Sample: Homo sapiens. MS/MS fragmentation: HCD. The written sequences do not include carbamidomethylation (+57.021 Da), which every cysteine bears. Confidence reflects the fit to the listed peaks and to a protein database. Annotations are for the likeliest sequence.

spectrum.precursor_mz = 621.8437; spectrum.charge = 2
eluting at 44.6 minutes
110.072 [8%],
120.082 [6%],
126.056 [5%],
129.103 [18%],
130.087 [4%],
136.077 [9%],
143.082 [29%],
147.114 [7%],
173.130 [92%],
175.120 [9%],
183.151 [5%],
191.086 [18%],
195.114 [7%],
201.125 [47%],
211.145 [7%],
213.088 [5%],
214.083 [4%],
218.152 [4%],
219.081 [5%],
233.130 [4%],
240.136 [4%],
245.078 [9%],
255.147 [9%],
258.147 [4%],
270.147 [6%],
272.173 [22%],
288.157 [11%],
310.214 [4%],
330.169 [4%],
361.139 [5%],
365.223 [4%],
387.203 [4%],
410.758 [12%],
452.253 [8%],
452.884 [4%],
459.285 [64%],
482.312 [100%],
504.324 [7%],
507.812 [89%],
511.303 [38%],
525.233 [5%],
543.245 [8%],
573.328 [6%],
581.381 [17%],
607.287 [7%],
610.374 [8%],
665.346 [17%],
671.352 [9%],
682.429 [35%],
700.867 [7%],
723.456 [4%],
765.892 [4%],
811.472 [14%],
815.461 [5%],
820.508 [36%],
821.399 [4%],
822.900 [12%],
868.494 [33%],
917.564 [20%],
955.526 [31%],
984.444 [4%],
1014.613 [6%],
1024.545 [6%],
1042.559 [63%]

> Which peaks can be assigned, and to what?
y(1) +R at 175.120 | y(2) +P at 272.173 | y(4) +PI at 482.312 | y(5) +V at 581.381 | y(6) +T at 682.429 | y(7) +E at 811.472 | y(8) +G at 868.494 | y(9) +S at 955.526 | y(10) +S at 1042.559 | b(2) +SL at 201.125 | b(3) +S at 288.157 | y(2)-NH3 at 255.147 | y(10)-H2O at 1024.545 | b(3)-H2O at 270.147 | b(6)-H2O at 543.245 | a(2) at 173.130 | int PI-CO at 183.151 | int PI at 211.145 | int VPI at 310.214 | int ETV at 330.169 | int SSGE at 361.139

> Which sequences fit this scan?
SLSSGETVPIPR
Confidence: 0.99

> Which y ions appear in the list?
y1, y2, y4, y5, y6, y7, y8, y9 and y10.

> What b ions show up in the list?
b2 and b3.

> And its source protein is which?
F-box only protein 42 (FBXO42, Q6P3S6), residues 592 to 603.